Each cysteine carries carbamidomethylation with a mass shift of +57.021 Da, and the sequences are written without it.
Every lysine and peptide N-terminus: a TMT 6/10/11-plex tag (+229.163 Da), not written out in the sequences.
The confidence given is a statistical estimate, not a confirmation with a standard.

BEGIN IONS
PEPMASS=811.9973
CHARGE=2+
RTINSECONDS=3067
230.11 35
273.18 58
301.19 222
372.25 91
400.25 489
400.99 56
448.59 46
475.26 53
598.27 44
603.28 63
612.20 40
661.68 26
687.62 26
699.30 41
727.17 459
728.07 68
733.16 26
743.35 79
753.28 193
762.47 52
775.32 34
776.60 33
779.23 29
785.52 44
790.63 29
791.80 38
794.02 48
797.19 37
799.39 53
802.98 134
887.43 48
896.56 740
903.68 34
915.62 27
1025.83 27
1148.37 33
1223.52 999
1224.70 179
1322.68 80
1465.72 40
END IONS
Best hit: AVPTEPPVQKV (confident)
Modified residues: only the fixed ones | Mass error: -0.5 ppm | Bond coverage: 8 of 10 | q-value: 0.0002 | Residues the ladder does not order: P3-T4, P7-V8
Fragment matches: 475.26 y2 | 603.28 y3 | 799.39 y5 | 896.56 y6 | 1223.52 y9 | 612.20 y9^2+ | 1322.68 y10 | 301.19 b1 | 400.25 b2 | 598.27 b4 | 727.17 b5 | 1148.37 b9 | 753.28 b10^2+ | 273.18 a1 | 372.25 a2 | 699.30 a5 | 802.98 prec-18^2+ | 728.07 b5 isotope | 1224.70 y9 isotope

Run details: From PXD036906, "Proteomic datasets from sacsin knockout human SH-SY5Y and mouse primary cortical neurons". Species sampled: Mus musculus. Digestion of the proteins employed trypsin. Fragment ions were generated by CID. MS2 resolution: low (0.5 m/z tolerance).